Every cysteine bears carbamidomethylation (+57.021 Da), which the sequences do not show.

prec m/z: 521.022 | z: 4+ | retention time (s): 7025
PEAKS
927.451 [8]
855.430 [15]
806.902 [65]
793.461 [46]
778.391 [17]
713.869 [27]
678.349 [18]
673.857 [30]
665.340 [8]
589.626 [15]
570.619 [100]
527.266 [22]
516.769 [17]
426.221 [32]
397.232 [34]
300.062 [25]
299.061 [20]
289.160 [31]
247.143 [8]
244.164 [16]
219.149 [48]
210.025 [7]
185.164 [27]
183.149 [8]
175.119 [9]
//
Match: KVSGPGEAPRWEIFTHGGR 0.99
Mods: none; Molecular formula: C93H141N29O26; Theoretical neutral mass: 2080.0603 Da; Bond coverage: 11 of 18; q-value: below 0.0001; Protein's organism: Pseudomonas putida; Observed mass: 2080.059 Da; Order not shown by the fragments: K1-V2, P9-F14
Annotation: 175.119 (y1) | 289.160 (y3) | 426.221 (y4) | 516.769 (parent-NH3^4) | 527.266 (y5) | 570.619 (y15^3) | 589.626 (y16^3) | 678.349 (y11^2) | 713.869 (y12^2) | 778.391 (y13^2) | 806.902 (y14^2) | 855.430 (y15^2) | 927.451 (y17^2)

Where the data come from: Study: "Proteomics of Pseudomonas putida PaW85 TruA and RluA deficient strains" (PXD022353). The analysed material came from Pseudomonas putida KT2440. Sample details: strain: PaW85 (KT2440 isogenic); material: whole cells; genotype: rluA deletion; medium: M9 glucose + casamino acids; time: mid-log phase. The digest was prepared with trypsin. Spectra were acquired on LTQ Orbitrap XL.